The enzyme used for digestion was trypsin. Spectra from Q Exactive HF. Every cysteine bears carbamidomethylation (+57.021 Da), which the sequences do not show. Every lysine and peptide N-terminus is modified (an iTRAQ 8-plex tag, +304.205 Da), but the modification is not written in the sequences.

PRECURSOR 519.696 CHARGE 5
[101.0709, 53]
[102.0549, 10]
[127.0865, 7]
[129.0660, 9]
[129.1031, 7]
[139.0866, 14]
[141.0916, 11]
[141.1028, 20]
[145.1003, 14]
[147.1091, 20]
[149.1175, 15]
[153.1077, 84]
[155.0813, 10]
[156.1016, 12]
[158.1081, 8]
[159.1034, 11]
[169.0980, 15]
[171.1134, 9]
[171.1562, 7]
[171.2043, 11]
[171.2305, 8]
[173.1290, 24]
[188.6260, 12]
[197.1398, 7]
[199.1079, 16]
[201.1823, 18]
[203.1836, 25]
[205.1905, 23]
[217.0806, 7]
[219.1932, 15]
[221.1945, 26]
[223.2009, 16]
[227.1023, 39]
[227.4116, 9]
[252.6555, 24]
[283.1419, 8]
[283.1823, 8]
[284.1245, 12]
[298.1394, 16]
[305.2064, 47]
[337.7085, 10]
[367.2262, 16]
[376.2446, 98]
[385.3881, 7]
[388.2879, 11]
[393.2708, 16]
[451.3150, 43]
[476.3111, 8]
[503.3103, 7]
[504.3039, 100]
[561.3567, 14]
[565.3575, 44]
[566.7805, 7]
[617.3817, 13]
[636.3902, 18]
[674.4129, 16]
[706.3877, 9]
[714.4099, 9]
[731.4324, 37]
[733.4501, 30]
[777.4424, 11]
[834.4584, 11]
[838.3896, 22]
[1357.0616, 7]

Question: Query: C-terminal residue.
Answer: Lysine, K.

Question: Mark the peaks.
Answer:
y1 +K 451.3150
y2 +N 565.3575
y2++ 283.1823
y3 +A 636.3902
y4 +P 733.4501
y4++ 367.2262
b1 +A 376.2446
b2 +Q 504.3039
b3 +L 617.3817
b4 +G 674.4129
b5 +G 731.4324
b5-NH3 714.4099
a2 476.3111
internal GPE 284.1245
internal PEA 298.1394
immonium Q 101.0709
immonium E 102.0549

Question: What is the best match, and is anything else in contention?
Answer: {"AQLGGPEAGKSEQPANK": 0.99}

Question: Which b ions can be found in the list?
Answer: b1, b2, b3, b4 and b5.

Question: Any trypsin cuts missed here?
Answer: The enzyme failed to cut after K10, giving a count of 1.

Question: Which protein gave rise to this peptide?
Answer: Heat shock protein beta-1 (HSPB1, A0A452ESU7), residues 185 to 201.

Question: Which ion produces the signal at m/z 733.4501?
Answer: The ion y4 accounts for m/z 733.4501: the last 4 residues (PANK), charge 1+.